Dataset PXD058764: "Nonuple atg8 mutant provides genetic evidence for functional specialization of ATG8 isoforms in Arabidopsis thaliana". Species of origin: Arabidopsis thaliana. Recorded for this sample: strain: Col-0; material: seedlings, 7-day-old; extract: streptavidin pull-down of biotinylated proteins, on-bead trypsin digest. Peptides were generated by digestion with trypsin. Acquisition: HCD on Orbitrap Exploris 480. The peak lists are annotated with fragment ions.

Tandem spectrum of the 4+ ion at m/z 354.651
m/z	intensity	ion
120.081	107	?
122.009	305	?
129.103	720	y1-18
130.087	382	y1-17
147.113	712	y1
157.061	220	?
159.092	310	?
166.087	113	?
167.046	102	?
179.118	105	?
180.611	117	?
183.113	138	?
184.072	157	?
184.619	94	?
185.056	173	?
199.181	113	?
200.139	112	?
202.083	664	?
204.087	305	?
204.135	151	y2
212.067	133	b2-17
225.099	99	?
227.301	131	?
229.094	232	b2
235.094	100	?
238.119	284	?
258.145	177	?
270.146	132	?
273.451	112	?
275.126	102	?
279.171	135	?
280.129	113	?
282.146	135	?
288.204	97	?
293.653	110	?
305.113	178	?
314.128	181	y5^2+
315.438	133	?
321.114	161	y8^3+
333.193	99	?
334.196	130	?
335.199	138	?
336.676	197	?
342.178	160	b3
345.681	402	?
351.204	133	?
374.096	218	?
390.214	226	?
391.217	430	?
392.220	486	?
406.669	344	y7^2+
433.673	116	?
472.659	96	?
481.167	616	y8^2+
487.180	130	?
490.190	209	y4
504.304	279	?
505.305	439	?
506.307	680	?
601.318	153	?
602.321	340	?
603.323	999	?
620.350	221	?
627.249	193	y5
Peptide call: NNLIC(mmts)GQHHC(mmts)GK (0.99)
PTMs: methylthio (MMTS) blocking on C5 and methylthio (MMTS) blocking on C10 | Elemental formula: C55H90N20O16S4 | Theoretical neutral mass: 1414.5727 Da | Intensity explained: 27% | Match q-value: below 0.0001 | Neutral mass: 1414.575 Da | Residues whose order the peaks leave open: G6-Q7, H9-C10